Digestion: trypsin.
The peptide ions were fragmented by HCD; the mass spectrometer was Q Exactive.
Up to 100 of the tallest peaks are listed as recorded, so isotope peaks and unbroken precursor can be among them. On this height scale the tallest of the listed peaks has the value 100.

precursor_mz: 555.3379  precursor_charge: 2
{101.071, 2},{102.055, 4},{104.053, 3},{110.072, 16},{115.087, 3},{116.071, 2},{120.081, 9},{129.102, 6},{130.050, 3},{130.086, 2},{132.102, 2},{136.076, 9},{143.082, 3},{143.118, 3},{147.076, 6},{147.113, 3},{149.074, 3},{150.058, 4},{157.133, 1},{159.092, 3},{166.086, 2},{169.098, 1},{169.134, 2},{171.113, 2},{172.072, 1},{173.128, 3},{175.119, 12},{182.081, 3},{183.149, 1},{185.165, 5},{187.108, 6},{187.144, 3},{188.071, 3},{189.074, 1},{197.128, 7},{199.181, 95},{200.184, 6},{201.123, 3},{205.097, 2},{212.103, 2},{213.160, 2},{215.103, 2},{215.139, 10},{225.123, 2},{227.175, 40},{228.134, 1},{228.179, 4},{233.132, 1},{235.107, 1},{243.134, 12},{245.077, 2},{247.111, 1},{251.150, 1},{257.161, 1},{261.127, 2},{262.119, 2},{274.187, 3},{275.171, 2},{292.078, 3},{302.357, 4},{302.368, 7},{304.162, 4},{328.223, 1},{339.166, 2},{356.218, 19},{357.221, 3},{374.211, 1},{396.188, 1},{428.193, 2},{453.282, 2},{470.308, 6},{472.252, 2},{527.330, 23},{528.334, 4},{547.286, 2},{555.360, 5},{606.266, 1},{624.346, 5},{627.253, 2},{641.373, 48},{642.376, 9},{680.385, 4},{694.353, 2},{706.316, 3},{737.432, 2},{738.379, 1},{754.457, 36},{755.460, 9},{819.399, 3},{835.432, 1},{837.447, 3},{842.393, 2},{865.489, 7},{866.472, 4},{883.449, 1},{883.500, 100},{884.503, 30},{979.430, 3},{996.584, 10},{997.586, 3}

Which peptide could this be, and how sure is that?
- IIEINGPVVR | 99%

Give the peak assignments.
102.055: imm. E, 169.134: int(PV-28), 172.072: int(NG), 175.119: y1, 197.128: int(PV), 199.181: a2, 200.184: a2 13C, 215.139: int(IE-28), 225.123: int(IE-18), 227.175: b2, 228.134: int(IN), 228.179: b2 13C, 243.134: int(IE), 257.161: y2-17, 274.187: y2, 328.223: a3, 356.218: b3, 357.221: b3 13C, 453.282: y4-17, 470.308: y4, 527.330: y5, 528.334: y5 13C, 624.346: y6-17, 641.373: y6, 642.376: y6 13C, 754.457: y7, 755.460: y7 13C, 865.489: y8-18, 866.472: y8-17, 883.500: y8, 884.503: y8 13C, 996.584: y9, 997.586: y9 13C